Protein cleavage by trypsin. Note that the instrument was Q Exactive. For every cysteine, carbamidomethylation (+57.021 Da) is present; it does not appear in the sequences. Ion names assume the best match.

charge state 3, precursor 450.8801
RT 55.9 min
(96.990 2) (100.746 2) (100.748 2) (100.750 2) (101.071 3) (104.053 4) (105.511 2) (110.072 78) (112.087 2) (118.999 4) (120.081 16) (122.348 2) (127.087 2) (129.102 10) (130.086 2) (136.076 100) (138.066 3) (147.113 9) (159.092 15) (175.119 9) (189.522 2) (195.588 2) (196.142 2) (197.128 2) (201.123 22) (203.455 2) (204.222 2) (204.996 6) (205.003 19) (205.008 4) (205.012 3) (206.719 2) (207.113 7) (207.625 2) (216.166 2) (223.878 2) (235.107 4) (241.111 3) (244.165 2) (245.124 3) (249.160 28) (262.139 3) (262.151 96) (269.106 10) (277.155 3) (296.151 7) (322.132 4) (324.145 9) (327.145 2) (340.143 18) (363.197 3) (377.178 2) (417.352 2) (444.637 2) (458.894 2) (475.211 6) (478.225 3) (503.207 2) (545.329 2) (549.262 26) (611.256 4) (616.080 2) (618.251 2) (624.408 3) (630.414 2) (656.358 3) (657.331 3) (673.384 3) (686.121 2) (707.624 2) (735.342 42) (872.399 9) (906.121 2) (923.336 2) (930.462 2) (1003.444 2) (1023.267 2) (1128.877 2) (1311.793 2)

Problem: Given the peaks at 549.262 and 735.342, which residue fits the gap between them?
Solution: With a residue mass of 186.079, tryptophan (W) matches the gap of 186.080.

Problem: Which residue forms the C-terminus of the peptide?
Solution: R = arginine.

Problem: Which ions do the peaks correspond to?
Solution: {"immonium Y": 136.076, "y2": 262.151, "immonium H": 110.072, "y6": 735.342, "a2": 249.160, "y5": 549.262, "internal AMH": 340.143, "immonium W": 159.092, "internal MH": 269.106, "y7": 872.399, "y1": 175.119, "internal HW": 324.145, "internal YA-CO": 207.113, "internal HW-CO": 296.151, "internal YA": 235.107, "immonium M": 104.053, "b2": 277.155, "y4": 478.225, "y2-NH3": 245.124, "internal MH-CO": 241.111, "immonium R-NH3": 112.087, "y8": 1003.444, "y3": 377.178, "internal YAMH": 503.207}

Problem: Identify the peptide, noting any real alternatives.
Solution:
#1 IYAMHWATDSR | confident

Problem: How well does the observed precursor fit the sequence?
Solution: The calculated m/z comes out at 450.8802, for an error of -0.1 ppm.